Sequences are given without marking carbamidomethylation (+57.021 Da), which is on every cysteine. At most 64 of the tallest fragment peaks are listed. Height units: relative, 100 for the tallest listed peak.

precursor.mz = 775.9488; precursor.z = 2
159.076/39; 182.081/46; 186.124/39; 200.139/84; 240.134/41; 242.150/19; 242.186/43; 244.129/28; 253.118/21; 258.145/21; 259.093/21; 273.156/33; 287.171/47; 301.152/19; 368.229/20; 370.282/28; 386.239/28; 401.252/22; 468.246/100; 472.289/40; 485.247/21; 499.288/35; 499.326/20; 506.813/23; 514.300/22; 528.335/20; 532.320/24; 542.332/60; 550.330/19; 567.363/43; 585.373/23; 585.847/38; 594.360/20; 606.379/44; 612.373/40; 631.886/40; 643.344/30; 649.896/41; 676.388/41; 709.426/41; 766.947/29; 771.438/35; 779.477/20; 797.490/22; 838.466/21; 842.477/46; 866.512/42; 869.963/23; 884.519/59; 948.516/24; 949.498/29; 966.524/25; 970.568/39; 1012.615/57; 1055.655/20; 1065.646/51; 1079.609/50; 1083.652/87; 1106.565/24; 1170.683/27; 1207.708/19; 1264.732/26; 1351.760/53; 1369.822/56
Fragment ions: 159.076 -> internal SA, 182.081 -> y1+, 186.124 -> internal GK, 200.139 -> b2+, 240.134 -> internal EK-H2O, 242.150 -> internal LQ, 242.186 -> internal KL, 253.118 -> y2+, 258.145 -> internal EK, 273.156 -> internal KSG, 287.171 -> b3+, 370.282 -> internal KLK, 386.239 -> internal SGKL, 401.252 -> internal KSGK, 468.246 -> y4+, 472.289 -> b5+, 499.288 -> internal KLQE, 499.326 -> internal EKLK, 542.332 -> b10++, 567.363 -> b6-H2O+, 585.373 -> b6+, 606.379 -> b11++, 649.896 -> b12++, 676.388 -> y12++, 709.426 -> y6+, 766.947 -> precursor-H2O++, 838.466 -> y7+, 842.477 -> b8+, 948.516 -> y8-H2O+, 949.498 -> y8-NH3+, 966.524 -> y8+, 970.568 -> b9+, 1055.655 -> a10+, 1065.646 -> b10-H2O+, 1079.609 -> y9+, 1083.652 -> b10+, 1207.708 -> y10+, 1264.732 -> y11+, 1351.760 -> y12+, 1369.822 -> b13+
Assignment: AKSGKLQEKLKSAY
Conf.: 0.99
Precursor mass error: +0.2 ppm
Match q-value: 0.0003
Protein match: Synaptonemal complex protein 4 (syp-4, Q9N5K3)
Residues: 69-82
Organism: Caenorhabditis elegans
Precursor neutral mass: 1549.883 Da

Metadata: The sample under study is from Caenorhabditis elegans. The study asks whether the disordered C-terminal domain of the synaptonemal complex protein SYP-4 carries phosphorylation sites that regulate meiotic crossovers in C. elegans. HA-tagged SYP-4 was immunoprecipitated from meiotic nuclei of synchronised young adults (three biological replicates; two trypsin-digested, one chymotrypsin-digested) and analysed for phosphosites. There are no treatment or genotype comparisons. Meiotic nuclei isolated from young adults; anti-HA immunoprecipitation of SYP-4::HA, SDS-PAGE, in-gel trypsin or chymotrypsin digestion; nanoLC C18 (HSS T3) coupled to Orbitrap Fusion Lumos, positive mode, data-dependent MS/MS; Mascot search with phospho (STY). Sample conditions: strain: syp-4::ha(ie29); gfp::cosa-1(meIs8); genotype: HA-tagged SYP-4, GFP-tagged COSA-1; material: meiotic nuclei from germline; time: young adult (48 hours after L1); medium: peptone-enriched nematode growth medium with E. coli OP50; treatment: bait: anti-HA antibody (SYP-4::HA); extract: anti-HA immunoprecipitation, in-gel digestion. The protein sample was treated with chymotrypsin for digestion.